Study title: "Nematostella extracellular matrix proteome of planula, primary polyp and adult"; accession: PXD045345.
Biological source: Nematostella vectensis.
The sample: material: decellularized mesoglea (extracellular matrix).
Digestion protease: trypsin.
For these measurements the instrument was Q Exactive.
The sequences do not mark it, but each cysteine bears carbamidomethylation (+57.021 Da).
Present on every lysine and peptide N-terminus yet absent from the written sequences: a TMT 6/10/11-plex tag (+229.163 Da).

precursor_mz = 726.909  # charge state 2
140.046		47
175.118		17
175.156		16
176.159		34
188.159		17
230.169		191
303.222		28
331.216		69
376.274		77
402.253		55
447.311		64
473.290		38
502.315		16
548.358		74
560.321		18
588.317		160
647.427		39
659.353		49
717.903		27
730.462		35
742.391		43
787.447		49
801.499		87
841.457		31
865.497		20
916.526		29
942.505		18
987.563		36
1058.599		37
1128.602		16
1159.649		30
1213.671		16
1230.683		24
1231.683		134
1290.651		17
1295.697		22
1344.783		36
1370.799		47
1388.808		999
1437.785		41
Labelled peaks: 376.274 [y1 +K]; 447.311 [y2 +A]; 548.358 [y3 +T]; 647.427 [y4 +V]; 865.497 [y6 +AM[Oxidation]]; 331.216 [b1 +T]; 402.253 [b2 +A]; 473.290 [b3 +A]; 588.317 [b4 +D]; 659.353 [b5 +A]; 730.462 [y5-CH4SO]; 801.499 [y6-CH4SO]; 916.526 [y7-CH4SO]; 987.563 [y8-CH4SO]; 1058.599 [y9-CH4SO]; 742.391 [b6-CH4SO]; 841.457 [b7-CH4SO]; 942.505 [b8-CH4SO]; 303.222 [a1]; 560.321 [a4]; 717.903 [p-H2O 2+]; 230.169 [cleaved tag]
Best match: TAADAM[Oxidation]VTAK
P(correct): 99%
Mods: oxidation on M6
Elemental formula: C56[13C]8H111N13[15N]2O20S
Bonds covered: 9 of 9
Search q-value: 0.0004
Protein: PH domain-containing protein (NEMVEDRAFT_v1g239456, A7RMV2)
Location: 344-353
Protein's organism: Nematostella vectensis
Residues the ladder does not order: none